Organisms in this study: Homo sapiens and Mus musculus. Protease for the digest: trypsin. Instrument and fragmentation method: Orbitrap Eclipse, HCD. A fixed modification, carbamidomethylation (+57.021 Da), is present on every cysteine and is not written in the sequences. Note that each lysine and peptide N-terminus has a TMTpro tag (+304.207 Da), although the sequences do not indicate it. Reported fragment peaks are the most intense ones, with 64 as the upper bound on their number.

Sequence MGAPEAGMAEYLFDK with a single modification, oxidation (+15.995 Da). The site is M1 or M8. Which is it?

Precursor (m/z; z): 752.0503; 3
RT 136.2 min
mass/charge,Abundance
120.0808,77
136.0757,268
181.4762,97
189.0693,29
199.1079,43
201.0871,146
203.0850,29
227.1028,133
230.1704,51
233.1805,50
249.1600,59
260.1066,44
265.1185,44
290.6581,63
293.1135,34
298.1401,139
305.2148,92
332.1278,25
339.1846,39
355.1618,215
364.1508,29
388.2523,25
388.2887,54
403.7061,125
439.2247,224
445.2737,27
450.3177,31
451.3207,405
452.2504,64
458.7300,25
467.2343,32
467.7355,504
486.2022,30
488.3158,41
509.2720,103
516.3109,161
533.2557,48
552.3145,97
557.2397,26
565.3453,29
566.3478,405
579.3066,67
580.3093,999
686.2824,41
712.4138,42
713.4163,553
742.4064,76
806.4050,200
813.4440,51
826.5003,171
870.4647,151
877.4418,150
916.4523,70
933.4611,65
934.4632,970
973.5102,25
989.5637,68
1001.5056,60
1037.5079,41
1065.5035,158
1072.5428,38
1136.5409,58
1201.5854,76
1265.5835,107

The assignment to M1 agrees with b3 at 580.3093, b5 at 806.4050 and b7 at 934.4632, while the assignment to M8 does not. M[Oxidation]GAPEAGMAEYLFDK, modified at M1.

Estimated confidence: 99%
Matched peaks:
m/z 451.3207: y1
m/z 566.3478: y2
m/z 713.4163: y3
m/z 826.5003: y4
m/z 989.5637: y5
m/z 452.2504: b1
m/z 509.2720: b2
m/z 580.3093: b3
m/z 806.4050: b5
m/z 877.4418: b6
m/z 934.4632: b7
m/z 1065.5035: b8
m/z 1136.5409: b9
m/z 1265.5835: b10
m/z 445.2737: b2-CH4SO
m/z 516.3109: b3-CH4SO
m/z 742.4064: b5-CH4SO
m/z 813.4440: b6-CH4SO
m/z 870.4647: b7-CH4SO
m/z 916.4523: b7-H2O
m/z 1001.5056: b8-CH4SO
m/z 1072.5428: b9-CH4SO
m/z 1201.5854: b10-CH4SO
m/z 552.3145: a3
m/z 1037.5079: a8
m/z 189.0693: internal-GM
m/z 199.1079: internal-PE-CO
m/z 201.0871: internal-EA
m/z 203.0850: internal-MA
m/z 227.1028: internal-PE
m/z 260.1066: internal-AGM
m/z 265.1185: internal-EY-CO
m/z 293.1135: internal-EY
m/z 298.1401: internal-APE
m/z 332.1278: internal-MAE
m/z 355.1618: internal-GAPE
m/z 364.1508: internal-AEY
m/z 486.2022: internal-PEAGM
m/z 557.2397: internal-PEAGMA
m/z 120.0808: immonium F
m/z 136.0757: immonium Y
m/z 305.2148: cleaved tag